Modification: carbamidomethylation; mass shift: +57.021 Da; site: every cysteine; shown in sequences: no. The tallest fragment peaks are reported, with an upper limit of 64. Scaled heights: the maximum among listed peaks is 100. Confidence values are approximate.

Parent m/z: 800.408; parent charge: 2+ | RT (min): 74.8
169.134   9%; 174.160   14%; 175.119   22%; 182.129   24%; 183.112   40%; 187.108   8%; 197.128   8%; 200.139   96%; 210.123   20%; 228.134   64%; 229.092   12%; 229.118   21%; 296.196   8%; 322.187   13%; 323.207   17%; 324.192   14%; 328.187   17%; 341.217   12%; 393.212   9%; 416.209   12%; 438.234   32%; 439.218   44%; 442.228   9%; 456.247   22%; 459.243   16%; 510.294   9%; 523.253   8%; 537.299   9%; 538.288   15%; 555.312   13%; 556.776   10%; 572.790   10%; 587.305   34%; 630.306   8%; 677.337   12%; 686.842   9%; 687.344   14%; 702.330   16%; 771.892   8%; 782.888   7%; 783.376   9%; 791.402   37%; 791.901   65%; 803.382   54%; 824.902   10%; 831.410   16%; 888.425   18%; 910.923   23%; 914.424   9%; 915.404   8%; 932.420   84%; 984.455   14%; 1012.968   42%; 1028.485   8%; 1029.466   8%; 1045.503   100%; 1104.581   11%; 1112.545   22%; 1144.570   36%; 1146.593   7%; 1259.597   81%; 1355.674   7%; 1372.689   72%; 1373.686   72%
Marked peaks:
ion	m/z
y1 +R	175.119
y2 +F	322.187
y3 +H	459.243
y4 +Q	587.305
y5 +D	702.330
y6 +T	803.382
y7 +E	932.420
y8 +L	1045.503
y8^2	523.253
y9 +V	1144.570
y9^2	572.790
y10 +D	1259.597
y10^2	630.306
y11 +I	1372.689
y11^2	686.842
b2 +QV	228.134
b3 +I	341.217
b4 +D	456.247
b5 +V	555.312
y8-17	1028.485
b2-18	210.123
b3-18	323.207
b3-17	324.192
b4-18	438.234
b4-17	439.218
b5-18	537.299
b5-17	538.288
a2	200.139
precursor-18^2	791.402
precursor-17^2	791.901
internal-ID	229.118
internal-VID	328.187
y11^2 13C	687.344
y11 13C	1373.686
Call: QVIDVLETDQHFR, high, 99%
Intensity explained: 74%
Bond coverage: 11 of 12
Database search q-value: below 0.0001
Precursor neutral mass: 1598.801 Da
Residues whose order the peaks leave open: Q1-V2

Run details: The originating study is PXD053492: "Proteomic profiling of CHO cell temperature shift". The analysed material came from Cricetulus griseus. The sample: strain: CHO-K1 (monoclonal antibody producing); material: cells; medium: SFM-II; treatment: 37 °C (no shift). The peptides result from digestion with trypsin. MS instrument: Orbitrap Eclipse | fragmentation: HCD.